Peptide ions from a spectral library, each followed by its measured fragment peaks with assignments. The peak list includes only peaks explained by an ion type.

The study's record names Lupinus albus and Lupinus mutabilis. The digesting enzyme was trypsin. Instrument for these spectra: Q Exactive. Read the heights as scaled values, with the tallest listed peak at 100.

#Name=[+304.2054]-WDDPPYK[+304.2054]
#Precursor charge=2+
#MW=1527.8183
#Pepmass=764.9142
mz        Height    annotation
305.2116  17        tag ion
451.3168  26        y1
491.2907  9         b1
606.3165  22        b2
614.3779  5         y2
703.3317  4         b3-H2O
711.4323  13        y3
721.3436  73        b3
755.9072  4         p-H2O++
790.4760  4         y4-H2O
808.4850  100       y4
END
Chance of being right: 99%

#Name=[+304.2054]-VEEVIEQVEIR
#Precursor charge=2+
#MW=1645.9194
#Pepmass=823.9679
mz        Height    annotation
175.1214  27        y1
229.1201  12        int. EV
288.2049  40        y2
305.2124  23        tag ion
404.2803  55        b1
533.3228  18        b2
644.3757  15        y5
662.3646  21        b3
761.4353  18        b4
773.4185  14        y6
814.9569  13        p-H2O++
874.5204  11        b5
886.5010  22        y7
985.5638  31        y8
1003.5634 18        b6
1114.6191 30        y9
1243.6567 76        y10
1342.7301 100       b9-NH3
END
Chance of being right: 99%

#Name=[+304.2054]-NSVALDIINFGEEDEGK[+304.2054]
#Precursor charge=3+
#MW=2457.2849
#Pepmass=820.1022
mz        Height    annotation
300.1578  8         int. ALD
305.2127  10        tag ion
451.3174  29        y1
506.2886  9         b2
508.3379  34        y2
605.3561  24        b3
637.3822  18        y3
676.3942  28        b4
752.4086  23        y4
789.4758  16        b5
881.4505  20        y5
904.5029  100       b6
1010.4956 10        y6
1017.5873 57        b7
1067.5142 36        y7
1130.6725 18        b8
1244.7195 14        b9
1328.6249 15        y9
END
Chance of being right: 99%

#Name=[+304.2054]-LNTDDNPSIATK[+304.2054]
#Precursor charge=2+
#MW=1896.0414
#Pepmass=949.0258
mz        Height    annotation
305.2114  46        tag ion
418.2955  100       b1
451.3161  68        y1
532.3426  37        b2
552.3649  38        y2
623.4009  52        y3
633.3884  15        b3
748.4103  39        b4
863.4386  66        b5
920.5735  54        y6
940.0144  75        p-H2O++
977.4820  83        b6
1034.6082 35        y7
1161.5625 26        b8
1256.6442 14        b9-H2O
1274.6458 21        b9
1345.6818 25        b10
END
Chance of being right: 99%